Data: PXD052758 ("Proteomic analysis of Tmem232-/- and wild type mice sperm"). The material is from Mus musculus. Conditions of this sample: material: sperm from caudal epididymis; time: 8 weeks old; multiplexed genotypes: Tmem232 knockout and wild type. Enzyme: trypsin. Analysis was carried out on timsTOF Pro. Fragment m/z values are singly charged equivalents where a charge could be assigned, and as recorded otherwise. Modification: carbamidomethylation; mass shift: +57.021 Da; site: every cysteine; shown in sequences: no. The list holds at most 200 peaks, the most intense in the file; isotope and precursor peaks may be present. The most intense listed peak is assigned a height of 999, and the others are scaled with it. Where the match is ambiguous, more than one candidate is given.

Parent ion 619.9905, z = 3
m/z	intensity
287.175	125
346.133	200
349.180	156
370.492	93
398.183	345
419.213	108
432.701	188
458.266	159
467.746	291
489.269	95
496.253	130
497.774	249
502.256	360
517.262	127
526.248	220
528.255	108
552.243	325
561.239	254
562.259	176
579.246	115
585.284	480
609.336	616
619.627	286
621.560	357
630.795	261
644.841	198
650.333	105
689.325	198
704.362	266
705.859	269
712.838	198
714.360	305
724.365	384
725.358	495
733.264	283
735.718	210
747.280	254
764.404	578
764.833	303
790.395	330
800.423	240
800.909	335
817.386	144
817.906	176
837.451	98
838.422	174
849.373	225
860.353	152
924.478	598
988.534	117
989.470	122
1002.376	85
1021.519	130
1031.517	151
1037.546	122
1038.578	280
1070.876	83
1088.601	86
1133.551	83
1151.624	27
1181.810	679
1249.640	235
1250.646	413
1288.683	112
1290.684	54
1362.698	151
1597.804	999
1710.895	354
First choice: FLATHHNLSLDIFSSR - 99%
Modified residues: none
Monoisotopic mass: 1856.9533 Da
Matched intensity: 34%
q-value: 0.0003
Stretches of unproven order: A3-H5, S14-R16
Fragment matches: 349.18 is y3 | 467.75 is b8++ | 489.27 is int LDIF | 496.25 is y4 | 502.26 is b9-H2O++ | 609.34 is y5 | 644.84 is y11++ | 704.36 is y12-H2O++ | 724.37 is y6 | 790.40 is b14-NH3++ | 837.45 is y7 | 924.48 is y8 | 1021.52 is b9 | 1037.55 is y9 | 1151.62 is y10 | 1249.64 is b11 | 1288.68 is y11 | 1362.70 is b12 | 1597.80 is y14 | 1710.90 is y15